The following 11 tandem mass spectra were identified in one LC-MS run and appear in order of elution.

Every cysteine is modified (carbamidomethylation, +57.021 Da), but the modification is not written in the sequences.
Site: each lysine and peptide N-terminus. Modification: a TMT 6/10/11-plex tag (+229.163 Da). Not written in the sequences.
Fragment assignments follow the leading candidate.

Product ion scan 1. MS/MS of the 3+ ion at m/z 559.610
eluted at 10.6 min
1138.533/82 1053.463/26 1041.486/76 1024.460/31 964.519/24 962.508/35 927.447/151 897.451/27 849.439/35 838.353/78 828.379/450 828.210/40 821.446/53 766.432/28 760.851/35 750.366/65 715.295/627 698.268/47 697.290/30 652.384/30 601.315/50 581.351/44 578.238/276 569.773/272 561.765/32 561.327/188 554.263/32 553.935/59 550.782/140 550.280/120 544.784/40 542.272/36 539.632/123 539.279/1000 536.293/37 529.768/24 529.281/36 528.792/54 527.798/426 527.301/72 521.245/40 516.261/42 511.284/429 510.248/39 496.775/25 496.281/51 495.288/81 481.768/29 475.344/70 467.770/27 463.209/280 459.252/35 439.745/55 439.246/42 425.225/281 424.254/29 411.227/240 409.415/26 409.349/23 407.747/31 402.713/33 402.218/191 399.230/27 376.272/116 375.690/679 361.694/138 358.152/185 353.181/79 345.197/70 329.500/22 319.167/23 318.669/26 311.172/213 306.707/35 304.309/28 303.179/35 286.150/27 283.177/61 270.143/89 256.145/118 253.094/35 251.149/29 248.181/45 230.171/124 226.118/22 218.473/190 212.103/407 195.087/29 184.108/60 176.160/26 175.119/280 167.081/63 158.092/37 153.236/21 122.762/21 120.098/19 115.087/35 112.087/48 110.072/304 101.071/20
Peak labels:
175.119 → y1+
303.179 → y2+
463.209 → y3+
578.238 → y4+
715.295 → y5+
358.152 → y5++
828.379 → y6+
927.447 → y7+
1041.486 → y8+
521.245 → y8++
1138.533 → y9+
569.773 → y9++
345.197 → b1+
402.218 → b2+
539.279 → b3+
270.143 → b3++
318.669 → b4++
750.366 → b5+
375.690 → b5++
849.439 → b6+
425.225 → b6++
481.768 → b7++
158.092 → y1-NH3+
286.150 → y2-NH3+
697.290 → y5-H2O+
698.268 → y5-NH3+
1024.460 → y8-NH3+
511.284 → a3+
821.446 → a6+
553.935 → precursor-NH3+++
184.108 → internal PN-CO
195.087 → internal GH
212.103 → internal PN
251.149 → internal LH
253.094 → internal HD
311.172 → internal PNV
424.254 → internal PNVL
101.071 → Imm-Q
110.072 → Imm-H
112.087 → Imm-R-NH3
230.171 → whole tag
Peptide matches:
#1 DGHPNVLHDCQR [0.99]
Share of listed intensity explained: 66%
Cleavages seen: 11 of 11
Measured neutral mass: 1675.808 Da

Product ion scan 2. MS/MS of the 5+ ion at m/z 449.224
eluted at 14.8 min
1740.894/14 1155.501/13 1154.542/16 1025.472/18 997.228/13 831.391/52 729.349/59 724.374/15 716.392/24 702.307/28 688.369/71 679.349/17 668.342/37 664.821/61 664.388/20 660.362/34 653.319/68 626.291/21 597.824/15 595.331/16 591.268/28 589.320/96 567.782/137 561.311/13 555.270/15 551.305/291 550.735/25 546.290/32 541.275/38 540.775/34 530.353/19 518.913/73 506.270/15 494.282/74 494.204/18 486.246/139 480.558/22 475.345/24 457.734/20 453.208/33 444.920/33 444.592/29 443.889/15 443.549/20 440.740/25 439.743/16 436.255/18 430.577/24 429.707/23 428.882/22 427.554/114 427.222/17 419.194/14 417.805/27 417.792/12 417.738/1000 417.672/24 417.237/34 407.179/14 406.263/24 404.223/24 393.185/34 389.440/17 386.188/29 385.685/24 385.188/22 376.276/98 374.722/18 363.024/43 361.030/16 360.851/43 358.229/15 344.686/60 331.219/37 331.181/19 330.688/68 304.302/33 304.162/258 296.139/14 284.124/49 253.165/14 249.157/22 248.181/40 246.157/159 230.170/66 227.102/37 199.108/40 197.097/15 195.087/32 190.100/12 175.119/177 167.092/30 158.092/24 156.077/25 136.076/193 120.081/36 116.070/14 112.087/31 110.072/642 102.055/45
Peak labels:
175.119 → y1+
304.162 → y2+
419.194 → y3+
702.307 → y6+
429.707 → y7++
567.782 → y9++
664.821 → y11++
443.549 → y11+++
729.349 → y12++
518.913 → y13+++
331.219 → b1+
494.282 → b2+
551.305 → b3+
688.369 → b4+
344.686 → b4++
457.734 → b6++
486.246 → b7++
158.092 → y1-NH3+
167.092 → internal GH-CO
195.087 → internal GH
199.108 → internal PE-CO
227.102 → internal PE
284.124 → internal PEG
102.055 → Imm-E
110.072 → Imm-H
112.087 → Imm-R-NH3
136.076 → Imm-Y
230.170 → whole tag
Peptide matches:
#1 TYGHPEGHYLRPGEDER [0.99]
Share of listed intensity explained: 47%
Cleavages seen: 13 of 16
Measured neutral mass: 2241.084 Da

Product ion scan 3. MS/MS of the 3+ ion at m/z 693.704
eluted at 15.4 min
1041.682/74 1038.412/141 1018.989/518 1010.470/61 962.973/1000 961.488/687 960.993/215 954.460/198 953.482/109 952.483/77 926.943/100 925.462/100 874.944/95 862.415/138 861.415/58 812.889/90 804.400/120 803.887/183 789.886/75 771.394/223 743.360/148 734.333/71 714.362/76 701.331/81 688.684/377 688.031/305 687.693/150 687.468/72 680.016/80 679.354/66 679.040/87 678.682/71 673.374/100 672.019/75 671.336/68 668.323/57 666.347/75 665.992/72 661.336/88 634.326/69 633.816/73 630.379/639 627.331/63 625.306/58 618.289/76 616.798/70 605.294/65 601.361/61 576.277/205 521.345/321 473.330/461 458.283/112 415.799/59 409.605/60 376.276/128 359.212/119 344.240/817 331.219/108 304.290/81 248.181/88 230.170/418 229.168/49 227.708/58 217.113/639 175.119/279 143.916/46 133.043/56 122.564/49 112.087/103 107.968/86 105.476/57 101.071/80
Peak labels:
376.276 → y1+
473.330 → y2+
415.799 → y3++
1041.682 → y5+
521.345 → y5++
601.361 → y6++
874.944 → y11++
331.219 → b1+
605.294 → b3+
734.333 → b4+
1038.412 → b7+
803.887 → b10++
687.693 → precursor-H2O+++
688.031 → precursor-NH3+++
133.043 → Imm-C(cam)
230.170 → whole tag
Peptide matches:
#1 TCNEGSCPNKPK [0.99]
Share of listed intensity explained: 22%
Cleavages seen: 8 of 11
Taxon: Rattus norvegicus
Measured neutral mass: 2078.090 Da

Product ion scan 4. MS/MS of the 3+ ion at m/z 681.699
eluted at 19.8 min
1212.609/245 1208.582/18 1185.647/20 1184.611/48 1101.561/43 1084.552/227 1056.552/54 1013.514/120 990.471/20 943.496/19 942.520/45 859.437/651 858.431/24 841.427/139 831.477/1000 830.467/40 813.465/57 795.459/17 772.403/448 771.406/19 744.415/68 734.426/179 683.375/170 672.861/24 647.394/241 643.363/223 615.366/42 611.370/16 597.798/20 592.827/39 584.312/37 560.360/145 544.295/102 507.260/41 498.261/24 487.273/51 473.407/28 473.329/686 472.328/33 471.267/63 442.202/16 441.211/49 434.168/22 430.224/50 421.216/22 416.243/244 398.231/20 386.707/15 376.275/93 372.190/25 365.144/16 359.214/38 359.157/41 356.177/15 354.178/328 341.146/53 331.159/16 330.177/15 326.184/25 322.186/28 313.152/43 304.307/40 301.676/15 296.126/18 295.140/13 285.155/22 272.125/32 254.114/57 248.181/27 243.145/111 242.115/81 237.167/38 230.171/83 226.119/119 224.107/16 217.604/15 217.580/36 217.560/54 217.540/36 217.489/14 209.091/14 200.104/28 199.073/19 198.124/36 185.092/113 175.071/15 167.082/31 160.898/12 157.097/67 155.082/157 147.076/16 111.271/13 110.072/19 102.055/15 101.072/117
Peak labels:
376.275 → y1+
473.329 → y2+
237.167 → y2++
560.360 → y3+
647.394 → y4+
734.426 → y5+
831.477 → y6+
416.243 → y6++
592.827 → y10++
359.214 → b1+
487.273 → b2+
544.295 → b3+
643.363 → b4+
772.403 → b5+
859.437 → b6+
1013.514 → b8+
1084.552 → b9+
1212.609 → b10+
813.465 → y6-H2O+
942.520 → y7-NH3+
471.267 → y7-H2O++
584.312 → y10-NH3++
841.427 → b6-H2O+
615.366 → a4+
744.415 → a5+
1056.552 → a9+
1184.611 → a10+
147.076 → internal SS-CO
155.082 → internal PG
157.097 → internal GV
167.082 → internal SP-H2O
175.071 → internal SS
185.092 → internal SP
198.124 → internal QP-CO
200.104 → internal AQ
226.119 → internal QP
242.115 → internal SPG
254.114 → internal PSS-H2O
272.125 → internal PSS
285.155 → internal QGV
295.140 → internal QPS-H2O
313.152 → internal QPS
354.178 → internal PGAQ
359.157 → internal PSSS
101.072 → Imm-Q
102.055 → Imm-E
230.171 → whole tag
Peptide matches:
#1 EQGVESPGAQPSSSPK [0.99]
Share of listed intensity explained: 83%
Cleavages seen: 14 of 15
Taxon: Rattus norvegicus
Measured neutral mass: 2042.075 Da

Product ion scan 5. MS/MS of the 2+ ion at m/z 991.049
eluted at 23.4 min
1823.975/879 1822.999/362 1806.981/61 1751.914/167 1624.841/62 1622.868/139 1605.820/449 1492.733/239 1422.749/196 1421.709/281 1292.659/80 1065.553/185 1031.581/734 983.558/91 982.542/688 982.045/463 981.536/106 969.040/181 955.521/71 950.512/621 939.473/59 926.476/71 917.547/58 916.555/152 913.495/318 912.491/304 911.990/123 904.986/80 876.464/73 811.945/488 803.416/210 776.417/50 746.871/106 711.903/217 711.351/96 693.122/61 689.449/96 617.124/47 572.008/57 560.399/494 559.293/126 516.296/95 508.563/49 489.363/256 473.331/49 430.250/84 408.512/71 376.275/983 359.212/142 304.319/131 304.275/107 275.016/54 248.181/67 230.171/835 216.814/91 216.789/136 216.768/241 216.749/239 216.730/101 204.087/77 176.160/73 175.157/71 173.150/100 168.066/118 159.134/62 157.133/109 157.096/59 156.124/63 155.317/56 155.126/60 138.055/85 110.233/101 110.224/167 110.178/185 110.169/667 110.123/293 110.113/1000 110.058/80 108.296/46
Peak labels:
376.275 → y1+
489.363 → y2+
560.399 → y3+
689.449 → y4+
950.512 → y6+
1065.553 → y7+
711.903 → y8++
776.417 → y9++
1622.868 → y10+
811.945 → y10++
359.212 → b1+
430.250 → b2+
559.293 → b3+
916.555 → b4+
1031.581 → b5+
516.296 → b5++
1292.659 → b7+
1421.709 → b8+
711.351 → b8++
1492.733 → b9+
746.871 → b9++
1605.820 → b10+
803.416 → b10++
982.045 → precursor-H2O++
982.542 → precursor-NH3++
230.171 → whole tag
Peptide matches:
#1 EAEKDCTEALK [0.99]
Share of listed intensity explained: 50%
Cleavages seen: 9 of 10
Taxon: Rattus norvegicus
Measured neutral mass: 1980.083 Da

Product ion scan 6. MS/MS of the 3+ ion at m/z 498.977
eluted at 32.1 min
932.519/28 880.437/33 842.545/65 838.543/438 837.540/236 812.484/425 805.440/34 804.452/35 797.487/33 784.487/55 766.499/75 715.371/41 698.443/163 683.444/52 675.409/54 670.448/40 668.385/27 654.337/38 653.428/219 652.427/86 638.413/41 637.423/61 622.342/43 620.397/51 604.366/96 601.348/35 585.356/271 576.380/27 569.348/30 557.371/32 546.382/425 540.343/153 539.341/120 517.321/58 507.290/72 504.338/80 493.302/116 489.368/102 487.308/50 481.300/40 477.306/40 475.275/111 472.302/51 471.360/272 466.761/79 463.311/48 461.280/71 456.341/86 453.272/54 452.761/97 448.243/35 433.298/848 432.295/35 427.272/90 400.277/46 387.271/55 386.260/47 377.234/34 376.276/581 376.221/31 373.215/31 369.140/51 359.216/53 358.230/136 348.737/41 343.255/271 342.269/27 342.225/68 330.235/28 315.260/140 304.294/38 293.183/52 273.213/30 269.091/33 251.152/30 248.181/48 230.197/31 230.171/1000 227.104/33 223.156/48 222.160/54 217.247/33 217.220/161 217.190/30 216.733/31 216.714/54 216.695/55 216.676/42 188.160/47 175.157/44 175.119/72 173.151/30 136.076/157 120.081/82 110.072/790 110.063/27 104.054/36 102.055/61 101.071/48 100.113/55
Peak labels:
376.276 → y1+
433.298 → y2+
546.382 → y3+
683.444 → y4+
342.225 → y4++
797.487 → y5+
569.348 → y8++
358.230 → b1+
585.356 → b3+
698.443 → b4+
812.484 → b5+
475.275 → b6++
932.519 → b6-NH3+
466.761 → b6-NH3++
330.235 → a1+
670.448 → a4+
784.487 → a5+
493.302 → precursor-NH3+++
101.071 → Imm-Q
110.072 → Imm-H
230.171 → whole tag
Peptide matches:
#1 QINLNHLGK [0.99]
Share of listed intensity explained: 49%
Cleavages seen: 7 of 8
Taxon: Rattus norvegicus
Measured neutral mass: 1493.909 Da

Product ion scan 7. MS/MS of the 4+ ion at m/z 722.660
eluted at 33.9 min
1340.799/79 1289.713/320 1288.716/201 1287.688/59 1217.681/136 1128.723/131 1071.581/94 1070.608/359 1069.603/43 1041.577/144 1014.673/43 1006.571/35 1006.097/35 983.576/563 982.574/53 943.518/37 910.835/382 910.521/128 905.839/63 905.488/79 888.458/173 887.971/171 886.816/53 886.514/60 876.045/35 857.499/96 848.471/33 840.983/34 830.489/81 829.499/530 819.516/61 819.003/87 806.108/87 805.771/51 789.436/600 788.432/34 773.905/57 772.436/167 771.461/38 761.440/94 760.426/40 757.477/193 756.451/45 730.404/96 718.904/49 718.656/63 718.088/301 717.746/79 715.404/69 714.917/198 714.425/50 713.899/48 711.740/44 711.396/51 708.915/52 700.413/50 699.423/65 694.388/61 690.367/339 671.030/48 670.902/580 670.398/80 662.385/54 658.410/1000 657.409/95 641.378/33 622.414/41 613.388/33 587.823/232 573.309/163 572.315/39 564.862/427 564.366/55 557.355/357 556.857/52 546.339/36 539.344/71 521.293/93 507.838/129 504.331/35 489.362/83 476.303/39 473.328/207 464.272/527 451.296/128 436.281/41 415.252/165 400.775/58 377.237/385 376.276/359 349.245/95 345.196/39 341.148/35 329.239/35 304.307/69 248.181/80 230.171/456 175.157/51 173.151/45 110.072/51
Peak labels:
376.276 → y1+
473.328 → y2+
699.423 → y4+
756.451 → y5+
557.355 → y6++
771.461 → y10++
857.499 → y12++
772.436 → y15+++
848.471 → y17+++
345.196 → b1+
573.309 → b3+
587.823 → b6++
773.905 → b10++
887.971 → b12++
711.396 → b13+++
730.404 → b14+++
805.771 → b16+++
230.171 → whole tag
806.108 → b16+++ 13C
Peptide matches:
#1 DLDEKDTAAELDKGPEPK [0.99]
Share of listed intensity explained: 20%
Cleavages seen: 10 of 17
Measured neutral mass: 2886.611 Da

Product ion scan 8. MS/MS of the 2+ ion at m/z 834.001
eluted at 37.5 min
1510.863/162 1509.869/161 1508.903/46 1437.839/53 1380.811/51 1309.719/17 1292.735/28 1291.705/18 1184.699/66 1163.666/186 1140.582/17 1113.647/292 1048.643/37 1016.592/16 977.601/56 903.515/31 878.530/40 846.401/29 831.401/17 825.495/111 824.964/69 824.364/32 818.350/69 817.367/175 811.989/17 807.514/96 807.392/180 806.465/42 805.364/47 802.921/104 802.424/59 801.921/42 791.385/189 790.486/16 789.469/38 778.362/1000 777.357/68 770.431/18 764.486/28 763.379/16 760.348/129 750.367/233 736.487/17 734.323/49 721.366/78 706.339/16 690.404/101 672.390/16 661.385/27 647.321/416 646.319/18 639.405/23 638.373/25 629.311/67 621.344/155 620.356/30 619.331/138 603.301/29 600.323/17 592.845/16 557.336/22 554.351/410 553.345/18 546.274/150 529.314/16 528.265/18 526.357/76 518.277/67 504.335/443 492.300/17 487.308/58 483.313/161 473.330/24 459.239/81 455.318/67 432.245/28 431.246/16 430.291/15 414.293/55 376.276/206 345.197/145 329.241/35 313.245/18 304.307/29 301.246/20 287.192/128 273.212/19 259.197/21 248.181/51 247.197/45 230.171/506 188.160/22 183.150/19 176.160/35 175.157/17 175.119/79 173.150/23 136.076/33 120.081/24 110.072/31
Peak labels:
376.276 → y1+
504.335 → y2+
690.404 → y4+
789.469 → y5+
903.515 → y6+
1016.592 → y7+
1113.647 → y8+
557.336 → y8++
1184.699 → y9+
592.845 → y9++
1380.811 → y11+
287.192 → b1+
483.313 → b3+
554.351 → b4+
764.486 → b6+
878.530 → b7+
977.601 → b8+
1048.643 → b9+
1163.666 → b10+
1291.705 → b11+
487.308 → y2-NH3+
672.390 → y4-H2O+
259.197 → a1+
455.318 → a3+
526.357 → a4+
825.495 → precursor-NH3++
230.171 → whole tag
Peptide matches:
#1 GPVAPLNVADQK [0.99]
Share of listed intensity explained: 37%
Cleavages seen: 10 of 11
Measured neutral mass: 1665.987 Da

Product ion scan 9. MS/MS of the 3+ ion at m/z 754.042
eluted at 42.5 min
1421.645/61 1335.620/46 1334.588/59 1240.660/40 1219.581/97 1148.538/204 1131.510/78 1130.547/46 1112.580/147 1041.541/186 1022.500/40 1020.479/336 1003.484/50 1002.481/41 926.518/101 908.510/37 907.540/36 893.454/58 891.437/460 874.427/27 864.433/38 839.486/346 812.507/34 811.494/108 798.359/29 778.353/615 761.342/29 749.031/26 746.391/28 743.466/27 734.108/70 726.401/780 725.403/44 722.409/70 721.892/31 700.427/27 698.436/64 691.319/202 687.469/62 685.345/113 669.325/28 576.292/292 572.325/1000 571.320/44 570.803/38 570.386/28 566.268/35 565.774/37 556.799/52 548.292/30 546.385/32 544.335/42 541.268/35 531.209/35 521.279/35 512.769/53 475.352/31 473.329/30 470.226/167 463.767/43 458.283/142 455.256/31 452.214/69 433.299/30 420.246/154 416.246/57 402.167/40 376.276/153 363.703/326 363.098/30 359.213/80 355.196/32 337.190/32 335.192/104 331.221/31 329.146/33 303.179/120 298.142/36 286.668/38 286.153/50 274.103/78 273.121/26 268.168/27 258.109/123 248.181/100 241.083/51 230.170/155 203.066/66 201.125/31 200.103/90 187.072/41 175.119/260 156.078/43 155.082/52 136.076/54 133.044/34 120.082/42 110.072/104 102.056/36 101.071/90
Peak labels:
175.119 → y1+
303.179 → y2+
576.292 → y4+
691.319 → y5+
778.353 → y6+
891.437 → y7+
1020.479 → y8+
1148.538 → y9+
1219.581 → y10+
1334.588 → y11+
1421.645 → y12+
359.213 → b1+
458.283 → b2+
572.325 → b3+
726.401 → b5+
839.486 → b6+
926.518 → b7+
1041.541 → b8+
1112.580 → b9+
286.153 → y2-NH3+
1131.510 → y9-NH3+
565.774 → y9-H2O++
908.510 → b7-H2O+
331.221 → a1+
544.335 → a3+
811.494 → a6+
155.082 → internal PG
187.072 → internal DA
200.103 → internal AQ
201.125 → internal LS
203.066 → internal SD
258.109 → internal QE
268.168 → internal PGL
274.103 → internal SDA
329.146 → internal AQE
355.196 → internal PGLS
363.098 → internal SDC
470.226 → internal PGLSD
101.071 → Imm-Q
102.056 → Imm-E
133.044 → Imm-C(cam)
230.170 → whole tag
Peptide matches:
#1 EVNPGLSDAQELSDCLQR [0.99]
Share of listed intensity explained: 69%
Cleavages seen: 15 of 17
Taxon: Rattus norvegicus
Measured neutral mass: 2259.104 Da

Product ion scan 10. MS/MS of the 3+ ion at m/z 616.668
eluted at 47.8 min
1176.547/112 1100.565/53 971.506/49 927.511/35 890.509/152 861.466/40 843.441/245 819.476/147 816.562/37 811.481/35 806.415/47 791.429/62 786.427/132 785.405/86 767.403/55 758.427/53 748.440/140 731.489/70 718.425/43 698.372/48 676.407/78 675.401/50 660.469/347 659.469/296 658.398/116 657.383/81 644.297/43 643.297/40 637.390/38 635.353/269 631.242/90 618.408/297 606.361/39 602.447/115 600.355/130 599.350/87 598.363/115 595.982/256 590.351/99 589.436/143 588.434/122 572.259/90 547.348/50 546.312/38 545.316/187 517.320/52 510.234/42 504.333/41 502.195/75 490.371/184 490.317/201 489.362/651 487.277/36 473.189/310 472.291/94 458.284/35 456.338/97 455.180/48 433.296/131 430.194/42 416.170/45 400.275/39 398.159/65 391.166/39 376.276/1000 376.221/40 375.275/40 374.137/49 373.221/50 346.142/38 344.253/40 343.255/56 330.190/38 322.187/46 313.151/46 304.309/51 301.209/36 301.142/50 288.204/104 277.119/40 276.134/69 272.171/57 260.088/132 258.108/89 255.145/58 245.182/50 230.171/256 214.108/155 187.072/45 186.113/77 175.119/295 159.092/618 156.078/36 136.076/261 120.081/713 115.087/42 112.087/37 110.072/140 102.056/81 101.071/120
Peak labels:
175.119 → y1+
272.171 → y2+
373.221 → y3+
472.291 → y4+
635.353 → y5+
748.440 → y6+
819.476 → y7+
301.209 → b1+
487.277 → b3+
600.355 → b4+
657.383 → b5+
786.427 → b6+
843.441 → b7+
1100.565 → b9+
255.145 → y2-NH3+
758.427 → a6+
102.056 → Imm-E
112.087 → Imm-R-NH3
136.076 → Imm-Y
159.092 → Imm-W
230.171 → whole tag
Peptide matches:
#1 AEGLGEGWAIYVTPR [0.99]
Share of listed intensity explained: 26%
Cleavages seen: 13 of 14
Taxon: Rattus norvegicus
Measured neutral mass: 1846.982 Da

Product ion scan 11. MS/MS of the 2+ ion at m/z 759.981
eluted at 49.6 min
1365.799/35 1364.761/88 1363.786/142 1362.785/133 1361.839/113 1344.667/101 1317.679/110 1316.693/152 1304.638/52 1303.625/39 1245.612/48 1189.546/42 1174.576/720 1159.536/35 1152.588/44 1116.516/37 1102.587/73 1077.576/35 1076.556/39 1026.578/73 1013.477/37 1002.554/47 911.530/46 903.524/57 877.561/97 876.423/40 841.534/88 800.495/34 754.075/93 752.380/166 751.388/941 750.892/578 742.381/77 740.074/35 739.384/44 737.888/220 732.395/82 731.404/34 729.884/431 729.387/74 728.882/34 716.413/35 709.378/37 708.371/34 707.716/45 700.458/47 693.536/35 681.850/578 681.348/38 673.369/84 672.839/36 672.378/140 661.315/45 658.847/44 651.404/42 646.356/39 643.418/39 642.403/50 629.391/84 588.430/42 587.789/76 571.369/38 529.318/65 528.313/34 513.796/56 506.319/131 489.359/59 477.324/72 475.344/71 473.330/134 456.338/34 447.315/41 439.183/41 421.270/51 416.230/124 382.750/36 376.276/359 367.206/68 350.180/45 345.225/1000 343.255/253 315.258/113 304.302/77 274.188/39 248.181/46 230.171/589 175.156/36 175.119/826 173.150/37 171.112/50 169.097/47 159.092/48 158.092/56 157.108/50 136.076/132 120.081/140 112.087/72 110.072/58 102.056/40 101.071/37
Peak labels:
376.276 → y1+
477.324 → y2+
877.561 → y6+
416.230 → b2+
529.318 → b3+
642.403 → b4+
102.056 → Imm-E
230.171 → whole tag
Peptide matches:
#1 GELLSSLLTK [0.90]
Share of listed intensity explained: 11%
Cleavages seen: 5 of 9
Taxon: Rattus norvegicus
Measured neutral mass: 1517.947 Da

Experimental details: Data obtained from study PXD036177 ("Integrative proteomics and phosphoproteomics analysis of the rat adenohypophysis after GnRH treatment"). Biological source: Rattus norvegicus. Sample details: material: adenohypophysis; multiplexed conditions: negative control and GnRH (gonadorelin) treated. Enzymatic digestion was performed using trypsin. For these measurements the instrument was Q Exactive HF and fragmentation was done by HCD.